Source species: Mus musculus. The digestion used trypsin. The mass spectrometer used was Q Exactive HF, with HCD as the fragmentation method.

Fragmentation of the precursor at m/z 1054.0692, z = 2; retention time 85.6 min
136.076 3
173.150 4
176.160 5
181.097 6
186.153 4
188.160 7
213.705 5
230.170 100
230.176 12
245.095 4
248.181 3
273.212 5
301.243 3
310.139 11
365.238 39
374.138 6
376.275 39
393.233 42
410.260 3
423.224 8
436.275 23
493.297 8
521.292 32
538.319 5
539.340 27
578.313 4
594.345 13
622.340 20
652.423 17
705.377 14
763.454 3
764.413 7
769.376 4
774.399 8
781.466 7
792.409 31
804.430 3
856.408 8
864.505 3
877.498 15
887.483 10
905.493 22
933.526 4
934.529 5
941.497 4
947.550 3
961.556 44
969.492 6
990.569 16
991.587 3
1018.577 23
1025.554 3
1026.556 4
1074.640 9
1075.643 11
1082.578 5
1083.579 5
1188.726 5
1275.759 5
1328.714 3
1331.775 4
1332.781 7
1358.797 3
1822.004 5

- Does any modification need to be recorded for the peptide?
  Yes: a TMT 6/10/11-plex tag on the N-terminus, oxidation on M4, oxidation on M9 and a TMT 6/10/11-plex tag on K13.

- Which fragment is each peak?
  m/z 376.275: y1 +K[+229.1629]
m/z 539.340: y2 +Y
m/z 652.423: y3 +L
m/z 781.466: y4 +E
m/z 1025.554: y6 +PM[+15.9949]
m/z 393.233: b1 +[+229.1629]-Y
m/z 521.292: b2 +Q
m/z 622.340: b3 +T
m/z 769.376: b4 +M[+15.9949]
m/z 856.408: b5 +S
m/z 969.492: b6 +I
m/z 1082.578: b7 +L
m/z 763.454: y4-H2O
m/z 864.505: y5-CH4SO
m/z 961.556: y6-CH4SO
m/z 1074.640: y7-CH4SO
m/z 705.377: b4-CH4SO
m/z 792.409: b5-CH4SO
m/z 905.493: b6-CH4SO
m/z 1018.577: b7-CH4SO
m/z 365.238: a1
m/z 493.297: a2
m/z 594.345: a3
m/z 941.497: a6
m/z 374.138: int(PM[+15.9949]E)
m/z 136.076: Imm-Y
m/z 230.170: cleaved tag
m/z 1026.556: y6 13C
m/z 1075.643: y7-CH4SO 13C
m/z 1083.579: b7 13C

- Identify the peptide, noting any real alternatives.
  [+229.1629]-YQTM[+15.9949]SILPM[+15.9949]ELYK[+229.1629]
Assignment confidence: 0.99

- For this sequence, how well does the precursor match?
  From the calculated m/z, 1054.0646, an error of +4.3 ppm follows.

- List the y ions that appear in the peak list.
  y1, y2, y3, y4 and y6.

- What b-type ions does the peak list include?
  b1, b2, b3, b4, b5, b6 and b7.